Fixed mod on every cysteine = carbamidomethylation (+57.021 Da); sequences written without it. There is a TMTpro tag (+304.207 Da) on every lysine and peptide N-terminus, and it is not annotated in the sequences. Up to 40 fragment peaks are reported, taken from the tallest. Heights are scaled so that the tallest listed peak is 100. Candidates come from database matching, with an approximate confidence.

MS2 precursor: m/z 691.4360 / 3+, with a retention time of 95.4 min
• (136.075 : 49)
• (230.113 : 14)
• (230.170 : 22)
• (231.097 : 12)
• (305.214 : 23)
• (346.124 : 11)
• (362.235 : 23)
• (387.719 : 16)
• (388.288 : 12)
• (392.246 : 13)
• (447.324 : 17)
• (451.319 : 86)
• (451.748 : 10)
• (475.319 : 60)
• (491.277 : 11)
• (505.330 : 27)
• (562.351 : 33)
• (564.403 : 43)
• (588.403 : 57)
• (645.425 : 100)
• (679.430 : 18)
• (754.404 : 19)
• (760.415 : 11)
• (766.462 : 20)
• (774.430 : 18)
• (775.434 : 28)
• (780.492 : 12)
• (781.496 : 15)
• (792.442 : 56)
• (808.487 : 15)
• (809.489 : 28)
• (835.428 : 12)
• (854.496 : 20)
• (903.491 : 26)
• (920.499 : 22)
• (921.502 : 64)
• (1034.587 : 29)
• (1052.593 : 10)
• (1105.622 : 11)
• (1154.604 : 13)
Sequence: LGLKPDEFIK
Posterior probability: 0.98
Modifications: only the fixed ones | Chemical formula: C79[13C]21H165N15[15N]6O24 | Calculated monoisotopic mass: 2071.2863 Da | Matched intensity: 32% | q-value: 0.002 | Neutral mass: 2071.286 Da
Marked peaks:
ion	m/z
intact tag	305.214
a2	447.324
y1	451.319
b2	475.319
y2	564.403
b3	588.403
int. KPDE	774.430
y6-H2O	1034.587
y6	1052.593
Probable second peptide in the scan: SLGETQLALSSDLK, charge 3, m/z 690.74; its peaks: b2 505.330, b3 562.351, y3 679.430, y4 766.462, b5 792.442, b6 920.499

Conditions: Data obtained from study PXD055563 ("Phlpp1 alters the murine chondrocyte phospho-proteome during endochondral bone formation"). The sample analysed here came from Mus musculus. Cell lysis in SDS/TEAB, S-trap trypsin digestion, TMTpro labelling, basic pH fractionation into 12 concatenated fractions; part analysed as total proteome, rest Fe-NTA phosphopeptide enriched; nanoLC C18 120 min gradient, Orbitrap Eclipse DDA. Recorded for this sample: material: chondrocytes; extract: total protein (unenriched); fraction: 05. Proteins were cut into peptides with trypsin.